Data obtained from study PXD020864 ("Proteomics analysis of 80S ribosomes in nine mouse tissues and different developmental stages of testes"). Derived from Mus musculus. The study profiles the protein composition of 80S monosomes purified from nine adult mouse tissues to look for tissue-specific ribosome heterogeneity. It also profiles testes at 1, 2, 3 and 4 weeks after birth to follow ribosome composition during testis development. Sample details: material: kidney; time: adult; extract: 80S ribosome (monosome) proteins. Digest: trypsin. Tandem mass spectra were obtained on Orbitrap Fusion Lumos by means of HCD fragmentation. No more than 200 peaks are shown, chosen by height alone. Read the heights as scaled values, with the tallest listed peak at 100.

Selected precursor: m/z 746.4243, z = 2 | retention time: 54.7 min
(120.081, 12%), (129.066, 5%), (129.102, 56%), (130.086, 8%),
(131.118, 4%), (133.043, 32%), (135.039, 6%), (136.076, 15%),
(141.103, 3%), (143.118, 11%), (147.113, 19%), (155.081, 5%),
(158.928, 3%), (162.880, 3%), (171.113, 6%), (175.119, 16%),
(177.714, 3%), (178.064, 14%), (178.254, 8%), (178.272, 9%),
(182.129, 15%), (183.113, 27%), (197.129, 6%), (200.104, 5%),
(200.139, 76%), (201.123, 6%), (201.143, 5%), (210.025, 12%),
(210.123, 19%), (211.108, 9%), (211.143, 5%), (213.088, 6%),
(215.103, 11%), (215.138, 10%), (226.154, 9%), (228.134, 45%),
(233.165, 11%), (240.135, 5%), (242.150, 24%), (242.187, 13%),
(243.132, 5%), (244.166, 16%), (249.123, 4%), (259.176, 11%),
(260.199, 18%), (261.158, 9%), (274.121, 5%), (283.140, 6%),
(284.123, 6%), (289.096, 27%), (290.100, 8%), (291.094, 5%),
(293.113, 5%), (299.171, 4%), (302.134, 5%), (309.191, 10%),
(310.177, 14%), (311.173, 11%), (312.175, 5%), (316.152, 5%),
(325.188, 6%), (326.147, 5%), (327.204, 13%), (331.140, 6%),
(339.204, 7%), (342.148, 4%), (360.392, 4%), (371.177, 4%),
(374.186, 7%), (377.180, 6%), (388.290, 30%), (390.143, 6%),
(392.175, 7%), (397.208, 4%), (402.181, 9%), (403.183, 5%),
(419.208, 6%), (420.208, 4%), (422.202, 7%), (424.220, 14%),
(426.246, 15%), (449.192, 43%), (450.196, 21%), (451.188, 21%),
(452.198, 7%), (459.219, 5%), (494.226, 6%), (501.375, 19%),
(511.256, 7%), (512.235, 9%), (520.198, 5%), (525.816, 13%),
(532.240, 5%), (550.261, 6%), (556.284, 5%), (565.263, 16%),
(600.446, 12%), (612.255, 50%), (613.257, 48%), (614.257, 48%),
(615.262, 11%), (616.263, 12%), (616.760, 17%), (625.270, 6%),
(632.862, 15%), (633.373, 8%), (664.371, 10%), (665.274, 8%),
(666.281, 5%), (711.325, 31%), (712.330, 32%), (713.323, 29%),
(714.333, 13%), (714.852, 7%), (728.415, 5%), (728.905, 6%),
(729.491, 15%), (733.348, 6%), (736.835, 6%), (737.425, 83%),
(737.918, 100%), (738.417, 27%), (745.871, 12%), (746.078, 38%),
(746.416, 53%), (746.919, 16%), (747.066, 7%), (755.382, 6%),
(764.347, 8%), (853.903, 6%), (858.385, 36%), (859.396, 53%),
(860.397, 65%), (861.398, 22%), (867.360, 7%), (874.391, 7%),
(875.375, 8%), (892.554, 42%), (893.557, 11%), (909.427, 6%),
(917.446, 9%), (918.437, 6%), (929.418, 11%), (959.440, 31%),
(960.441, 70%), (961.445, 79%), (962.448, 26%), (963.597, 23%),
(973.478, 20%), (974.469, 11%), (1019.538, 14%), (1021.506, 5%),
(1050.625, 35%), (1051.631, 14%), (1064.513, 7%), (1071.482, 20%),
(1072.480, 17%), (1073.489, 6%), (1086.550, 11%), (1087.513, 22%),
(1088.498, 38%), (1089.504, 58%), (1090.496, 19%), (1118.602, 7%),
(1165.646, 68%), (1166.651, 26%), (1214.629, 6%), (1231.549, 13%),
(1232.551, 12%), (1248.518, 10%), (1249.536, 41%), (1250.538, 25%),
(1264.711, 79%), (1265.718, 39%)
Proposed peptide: QVVDSAYEVIKLK [99%]
Mods: none; Chemical formula: C68H114N16O21; Theoretical neutral mass: 1490.8344 Da; Explained intensity: 36%; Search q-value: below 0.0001; Protein match: L-lactate dehydrogenase A chain (Ldha, P06151); Location: 233-245; Organism: Mus musculus; Observed mass: 1490.834 Da; Residues whose order the peaks leave open: Q1-V2
Peak assignments: 147.113 (y1 +K); 260.199 (y2 +L); 388.290 (y3 +K); 501.375 (y4 +I); 600.446 (y5 +V); 729.491 (y6 +E); 892.554 (y7 +Y); 963.597 (y8 +A); 1050.625 (y9 +S); 525.816 (y9 2+); 1165.646 (y10 +D); 1264.711 (y11 +V); 632.862 (y11 2+); 228.134 (b2 +QV); 327.204 (b3 +V); 129.102 (y1-H2O); 130.086 (y1-NH3); 242.187 (y2-H2O); 210.123 (b2-H2O); 211.108 (b2-NH3); 309.191 (b3-H2O); 310.177 (b3-NH3); 424.220 (b4-H2O); 511.256 (b5-H2O); 512.235 (b5-NH3); 874.391 (b8-H2O); 875.375 (b8-NH3); 973.478 (b9-H2O); 1086.550 (b10-H2O); 1214.629 (b11-H2O); 664.371 (b12-H2O 2+); 200.139 (a2); 737.425 (precursor-H2O 2+); 737.918 (precursor-NH3 2+); 284.123 (int VDS-H2O); 302.134 (int VDS); 136.076 (Imm-Y); 201.143 (a2 isotope); 738.417 (precursor-NH3 2+ isotope); 893.557 (y7 isotope); 1051.631 (y9 isotope); 1166.651 (y10 isotope); 1265.718 (y11 isotope)